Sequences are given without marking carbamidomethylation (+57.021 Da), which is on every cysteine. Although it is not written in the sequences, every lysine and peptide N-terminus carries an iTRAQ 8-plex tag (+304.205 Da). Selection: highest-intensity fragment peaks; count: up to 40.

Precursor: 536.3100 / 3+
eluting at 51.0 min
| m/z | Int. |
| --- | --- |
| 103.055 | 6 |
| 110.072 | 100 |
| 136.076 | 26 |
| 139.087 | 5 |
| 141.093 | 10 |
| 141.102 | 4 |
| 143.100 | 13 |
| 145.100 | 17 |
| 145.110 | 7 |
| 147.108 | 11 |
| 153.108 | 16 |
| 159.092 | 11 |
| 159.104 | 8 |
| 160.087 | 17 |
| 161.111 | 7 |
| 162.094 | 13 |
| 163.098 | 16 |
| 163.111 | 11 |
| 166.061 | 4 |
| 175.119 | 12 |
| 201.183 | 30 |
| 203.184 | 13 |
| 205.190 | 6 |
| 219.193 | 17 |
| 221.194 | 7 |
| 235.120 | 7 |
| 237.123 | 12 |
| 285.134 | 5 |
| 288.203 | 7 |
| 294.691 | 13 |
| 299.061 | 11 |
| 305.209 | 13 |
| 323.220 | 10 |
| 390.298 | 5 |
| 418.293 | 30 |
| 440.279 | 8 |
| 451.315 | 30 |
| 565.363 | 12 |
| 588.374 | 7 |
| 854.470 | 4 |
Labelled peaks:
110.072 → imm H
136.076 → imm Y
285.134 → int FH
294.691 → y2^2+
305.209 → cleaved tag
390.298 → a1
418.293 → b1
451.315 → y1
565.363 → b2
588.374 → y2
854.470 → b5-H2O
Call: LFYGSFHK (45%); IFYGSFHK (45%)
Observed mass: 1605.908 Da

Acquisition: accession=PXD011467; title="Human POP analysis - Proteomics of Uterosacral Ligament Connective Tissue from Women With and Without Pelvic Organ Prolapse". The sample comes from Homo sapiens. Sample conditions: material: uterosacral ligament connective tissue. Cleaved with trypsin. For these measurements the instrument was Q Exactive.